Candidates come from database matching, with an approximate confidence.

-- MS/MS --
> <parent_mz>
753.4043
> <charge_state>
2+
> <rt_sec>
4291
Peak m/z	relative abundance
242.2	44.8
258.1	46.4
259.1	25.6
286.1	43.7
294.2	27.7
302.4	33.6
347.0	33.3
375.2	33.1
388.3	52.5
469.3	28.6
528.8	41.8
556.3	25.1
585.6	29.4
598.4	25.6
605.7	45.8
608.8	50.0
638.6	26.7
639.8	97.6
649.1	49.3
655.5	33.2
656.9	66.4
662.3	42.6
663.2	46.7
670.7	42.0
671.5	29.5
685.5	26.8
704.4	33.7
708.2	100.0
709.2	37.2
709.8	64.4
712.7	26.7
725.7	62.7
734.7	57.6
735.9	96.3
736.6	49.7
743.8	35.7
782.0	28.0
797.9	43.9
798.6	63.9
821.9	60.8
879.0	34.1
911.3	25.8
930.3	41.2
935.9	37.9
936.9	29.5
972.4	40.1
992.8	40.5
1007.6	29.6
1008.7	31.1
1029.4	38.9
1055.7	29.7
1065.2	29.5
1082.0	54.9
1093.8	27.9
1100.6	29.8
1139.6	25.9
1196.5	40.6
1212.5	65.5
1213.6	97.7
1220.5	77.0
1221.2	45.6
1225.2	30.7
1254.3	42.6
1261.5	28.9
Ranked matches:
  VWVNGNKPGFIQF	98%
Modified residues: none
Formula: C73H104N18O17
Theoretical neutral mass: 1504.7827 Da
Error: +7.5 ppm
Matched intensity: 16%
Backbone bonds with an ion: 5 of 12
Source protein: CAP-Gly domain-containing linker protein 1 (CLIP1, P30622)
Organism: Homo sapiens
Cleavage: one end was not made by the enzyme
Residues the ladder does not order: V1-W2, V3-N4, N6-K7, P8-I11, Q12-F13
Interpreted peaks: y2 294.2, y6 708.2, y9 1007.6, y11 1220.5, b2 286.1, b5 556.3, b11 1212.5, a2 258.1, y6 13C 709.2

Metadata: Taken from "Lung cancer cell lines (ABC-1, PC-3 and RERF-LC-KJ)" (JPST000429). Species of origin: Homo sapiens. Enzyme used for proteolysis: trypsin. Instrument and fragmentation method: LTQ Orbitrap, CID. Low-resolution MS/MS; allow 0.5 m/z on fragment masses.